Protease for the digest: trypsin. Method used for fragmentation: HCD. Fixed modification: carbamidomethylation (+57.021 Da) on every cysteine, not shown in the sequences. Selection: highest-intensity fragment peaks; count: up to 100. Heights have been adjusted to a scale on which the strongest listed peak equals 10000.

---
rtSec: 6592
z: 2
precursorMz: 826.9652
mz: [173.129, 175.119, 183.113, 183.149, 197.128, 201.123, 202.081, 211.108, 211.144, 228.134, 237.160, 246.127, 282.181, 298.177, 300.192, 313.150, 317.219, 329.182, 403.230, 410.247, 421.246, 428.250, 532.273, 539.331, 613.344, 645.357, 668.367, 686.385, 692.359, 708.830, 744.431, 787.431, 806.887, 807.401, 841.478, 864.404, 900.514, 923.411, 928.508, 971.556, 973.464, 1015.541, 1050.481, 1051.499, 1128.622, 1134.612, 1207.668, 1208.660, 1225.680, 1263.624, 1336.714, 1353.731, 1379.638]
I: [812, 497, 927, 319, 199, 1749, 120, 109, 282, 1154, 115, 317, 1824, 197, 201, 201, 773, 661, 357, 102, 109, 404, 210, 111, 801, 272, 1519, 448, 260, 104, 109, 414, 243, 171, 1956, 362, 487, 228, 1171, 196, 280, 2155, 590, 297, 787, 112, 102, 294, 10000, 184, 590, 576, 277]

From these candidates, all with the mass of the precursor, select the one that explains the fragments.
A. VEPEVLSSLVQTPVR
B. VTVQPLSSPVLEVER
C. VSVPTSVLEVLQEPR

Option B. Count the b and y ions that match: 1 for A, 16 for B and 1 for C.

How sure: 0.99
Ions assigned: 175.119 y1+, 403.230 y3+, 532.273 y4+, 645.357 y5+, 744.431 y6+, 841.478 y7+, 421.246 y7++, 928.508 y8+, 1015.541 y9+, 1128.622 y10+, 1225.680 y11+, 613.344 y11++, 1353.731 y12+, 201.123 b2+, 300.192 b3+, 428.250 b4+, 1207.668 y11-H2O+, 1208.660 y11-NH3+, 1336.714 y12-NH3+, 668.367 y12-H2O++, 183.113 b2-H2O+, 282.181 b3-H2O+, 173.129 a2+, 183.149 int. PL-CO, 197.128 int. PV, 211.144 int. PL, 228.134 int. VQ, 298.177 int. PLS, 329.182 int. TVQ